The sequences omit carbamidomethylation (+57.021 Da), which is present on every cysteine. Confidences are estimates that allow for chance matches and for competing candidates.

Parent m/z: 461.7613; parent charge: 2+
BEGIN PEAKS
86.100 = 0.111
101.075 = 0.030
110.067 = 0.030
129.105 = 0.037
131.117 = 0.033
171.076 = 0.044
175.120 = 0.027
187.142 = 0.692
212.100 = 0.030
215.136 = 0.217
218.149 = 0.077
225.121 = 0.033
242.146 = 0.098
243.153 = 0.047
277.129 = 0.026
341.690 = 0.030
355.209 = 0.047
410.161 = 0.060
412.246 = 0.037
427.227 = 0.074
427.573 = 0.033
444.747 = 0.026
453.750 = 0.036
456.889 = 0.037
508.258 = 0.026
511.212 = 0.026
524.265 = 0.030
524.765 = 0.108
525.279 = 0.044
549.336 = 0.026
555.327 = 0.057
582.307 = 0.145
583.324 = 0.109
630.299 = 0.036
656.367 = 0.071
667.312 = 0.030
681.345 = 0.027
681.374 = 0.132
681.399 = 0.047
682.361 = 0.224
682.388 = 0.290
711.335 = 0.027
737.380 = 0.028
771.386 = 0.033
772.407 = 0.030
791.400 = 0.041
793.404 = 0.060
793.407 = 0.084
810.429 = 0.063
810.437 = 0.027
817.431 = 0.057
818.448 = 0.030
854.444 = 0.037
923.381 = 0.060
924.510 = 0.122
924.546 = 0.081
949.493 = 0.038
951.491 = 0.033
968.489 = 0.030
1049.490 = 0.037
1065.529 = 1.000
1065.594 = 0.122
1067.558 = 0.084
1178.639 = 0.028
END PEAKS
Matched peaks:
y1	175.120
b2-NH3	225.121
b2	242.146
y4-NH3	508.258
y4	525.279
y5	582.307
y6	681.374
Candidates:
* IQVGNHVR	very likely
Error: -6.9 ppm
Intensity explained: 9%
Bonds covered: 4 of 7
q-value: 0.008
Neutral mass: 921.508 Da

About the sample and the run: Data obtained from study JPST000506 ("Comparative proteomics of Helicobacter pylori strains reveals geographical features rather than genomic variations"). Sample details: organism: Helicobacter pylori. Proteins were proteolysed with trypsin.